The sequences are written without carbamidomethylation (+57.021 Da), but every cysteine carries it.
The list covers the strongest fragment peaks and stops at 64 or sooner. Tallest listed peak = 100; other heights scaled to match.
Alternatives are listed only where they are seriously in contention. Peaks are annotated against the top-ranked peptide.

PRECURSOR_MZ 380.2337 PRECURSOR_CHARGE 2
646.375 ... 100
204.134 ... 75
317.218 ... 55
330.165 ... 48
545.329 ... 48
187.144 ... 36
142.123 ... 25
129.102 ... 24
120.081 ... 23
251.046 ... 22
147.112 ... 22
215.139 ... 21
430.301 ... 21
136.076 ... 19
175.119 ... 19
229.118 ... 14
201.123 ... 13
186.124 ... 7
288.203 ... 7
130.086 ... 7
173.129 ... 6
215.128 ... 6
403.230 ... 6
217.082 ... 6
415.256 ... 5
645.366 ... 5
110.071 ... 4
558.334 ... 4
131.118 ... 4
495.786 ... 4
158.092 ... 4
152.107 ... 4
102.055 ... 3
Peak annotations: 147.112 y(1), 204.134 y(2), 317.218 y(3), 430.301 y(4), 545.329 y(5), 646.375 y(6), 215.139 b(2), 330.165 b(3), 129.102 y(1)-H2O, 130.086 y(1)-NH3, 186.124 y(2)-H2O, 187.144 a(2), 201.123 int DI-CO, 217.082 int TD, 229.118 int DI
Suggested sequence: ITDIIGK
Confidence in the match: near certain, 99%
Modifications: none; Molecular formula: C34H62N8O11; Theoretical neutral mass: 758.4538 Da; Precursor error: -1.3 ppm; Backbone bonds with an ion: 6 of 6; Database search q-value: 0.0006

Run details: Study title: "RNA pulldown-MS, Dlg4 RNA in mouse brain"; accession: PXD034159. Organism(s): Mus musculus. Recorded for this sample: material: brain lysate; extract: RNA pulldown eluate (biotin elution). Enzymatic digestion was performed using trypsin. Spectrometer: Q Exactive HF.